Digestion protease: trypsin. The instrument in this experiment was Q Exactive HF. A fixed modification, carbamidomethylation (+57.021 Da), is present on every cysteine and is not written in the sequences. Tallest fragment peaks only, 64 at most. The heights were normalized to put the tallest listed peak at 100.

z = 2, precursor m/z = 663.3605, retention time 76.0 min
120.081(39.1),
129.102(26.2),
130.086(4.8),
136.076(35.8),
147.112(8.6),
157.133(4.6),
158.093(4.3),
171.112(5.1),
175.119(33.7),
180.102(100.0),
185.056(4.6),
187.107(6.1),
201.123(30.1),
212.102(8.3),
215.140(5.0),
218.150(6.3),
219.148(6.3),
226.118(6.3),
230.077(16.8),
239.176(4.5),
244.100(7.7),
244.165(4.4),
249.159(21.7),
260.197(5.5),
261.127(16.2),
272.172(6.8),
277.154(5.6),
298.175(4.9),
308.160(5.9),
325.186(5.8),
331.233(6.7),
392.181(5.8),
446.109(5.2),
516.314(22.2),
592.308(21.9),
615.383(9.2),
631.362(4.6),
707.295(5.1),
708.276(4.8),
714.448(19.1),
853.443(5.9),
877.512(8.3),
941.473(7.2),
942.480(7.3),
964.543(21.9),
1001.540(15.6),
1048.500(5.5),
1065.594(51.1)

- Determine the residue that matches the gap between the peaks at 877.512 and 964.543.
  Spacing 87.031 -> serine (S), residue mass 87.032.

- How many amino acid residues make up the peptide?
  Length: 12 residues.

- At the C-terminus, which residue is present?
  Lysine (K)

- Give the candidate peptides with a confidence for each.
  1. IM(+15.99)TSYVVGQALK - confident

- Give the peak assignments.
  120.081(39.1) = ?,
129.102(26.2) = y1-H2O,
130.086(4.8) = y1-NH3,
136.076(35.8) = Imm-Y,
147.112(8.6) = y1,
157.133(4.6) = ?,
158.093(4.3) = ?,
171.112(5.1) = ?,
175.119(33.7) = ?,
180.102(100.0) = ?,
185.056(4.6) = ?,
187.107(6.1) = ?,
201.123(30.1) = ?,
212.102(8.3) = ?,
215.140(5.0) = ?,
218.150(6.3) = ?,
219.148(6.3) = ?,
226.118(6.3) = ?,
230.077(16.8) = ?,
239.176(4.5) = ?,
244.100(7.7) = ?,
244.165(4.4) = ?,
249.159(21.7) = ?,
260.197(5.5) = y2,
261.127(16.2) = b2,
272.172(6.8) = ?,
277.154(5.6) = ?,
298.175(4.9) = b3-CH4SO,
308.160(5.9) = ?,
325.186(5.8) = ?,
331.233(6.7) = y3,
392.181(5.8) = ?,
446.109(5.2) = ?,
516.314(22.2) = y5,
592.308(21.9) = ?,
615.383(9.2) = y6,
631.362(4.6) = precursor-CH4SO++,
707.295(5.1) = ?,
708.276(4.8) = ?,
714.448(19.1) = y7,
853.443(5.9) = ?,
877.512(8.3) = y8,
941.473(7.2) = ?,
942.480(7.3) = ?,
964.543(21.9) = y9,
1001.540(15.6) = ?,
1048.500(5.5) = ?,
1065.594(51.1) = y10

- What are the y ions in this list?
  y1, y2, y3, y5, y6, y7, y8, y9 and y10.

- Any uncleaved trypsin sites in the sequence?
  The peptide contains none.

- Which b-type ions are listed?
  b2.

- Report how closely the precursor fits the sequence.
  Theoretical m/z 663.3603; mass error +0.3 ppm.